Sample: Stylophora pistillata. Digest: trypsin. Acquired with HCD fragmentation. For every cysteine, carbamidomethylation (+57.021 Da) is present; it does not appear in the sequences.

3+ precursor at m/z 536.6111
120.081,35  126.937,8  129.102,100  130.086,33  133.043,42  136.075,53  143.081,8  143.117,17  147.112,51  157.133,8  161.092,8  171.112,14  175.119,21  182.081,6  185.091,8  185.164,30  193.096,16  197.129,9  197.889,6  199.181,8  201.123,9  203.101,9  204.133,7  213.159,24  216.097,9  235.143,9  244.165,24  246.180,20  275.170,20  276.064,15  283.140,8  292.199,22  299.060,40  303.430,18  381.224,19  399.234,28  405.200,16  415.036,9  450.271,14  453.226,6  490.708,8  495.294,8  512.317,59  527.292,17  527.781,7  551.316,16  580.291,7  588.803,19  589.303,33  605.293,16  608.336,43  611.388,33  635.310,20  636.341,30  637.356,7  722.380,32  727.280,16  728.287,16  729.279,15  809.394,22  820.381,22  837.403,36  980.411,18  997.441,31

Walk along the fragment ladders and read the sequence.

The precursor m/z of 536.6111 at charge 3+ translates to a neutral mass of 1606.811 Da.

Reading from the C-terminal end, the y series starts at water plus a proton (19.018):
y1 147.112: +128.094 = K
y2 246.180: +99.068 = V
y4 450.271: +204.091 = a gap consistent with F + G
y5 551.316: +101.045 = T
y6 608.336: +57.020 = G
y7 722.380: +114.044 = N
y8 837.403: +115.023 = D
y9 997.441: +160.038 = C(+57.02)
What remains between the final y ion and the whole peptide (MH+)? 610.38 = an unassigned stretch

Here is the b series, read from the N-terminus and starting from a proton (1.007):
b 399.234: +398.227 = an unassigned stretch
b 512.317: +113.083 = L/I
b 611.388: +99.071 = V

Partial sequence: (398.227 Da)LVCDNGT(204.091 Da)VK. Read L as L or I.

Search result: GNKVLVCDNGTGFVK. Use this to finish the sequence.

GNKV weighs 398.228, for the gap of 398.227.
GF weighs 204.090, for the gap of 204.091.
Its calculated mass is 1606.814 Da, and the precursor gives 1606.811.

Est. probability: 0.99
Ion assignments:
- 120.081: imm(F)
- 129.102: y1-H2O
- 130.086: y1-NH3
- 133.043: imm(C(cam))
- 147.112: y1
- 185.164: VL-CO internal
- 197.129: y3++
- 213.159: VL internal
- 216.097: GTG internal
- 246.180: y2
- 276.064: CD internal
- 283.140: b3-NH3
- 381.224: b4-H2O
- 399.234: b4
- 450.271: y4
- 490.708: y9-NH3++
- 495.294: b5-NH3
- 512.317: b5
- 551.316: y5
- 605.293: y11++
- 608.336: y6
- 611.388: b6
- 722.380: y7
- 820.381: y8-NH3
- 837.403: y8
- 980.411: y9-NH3
- 997.441: y9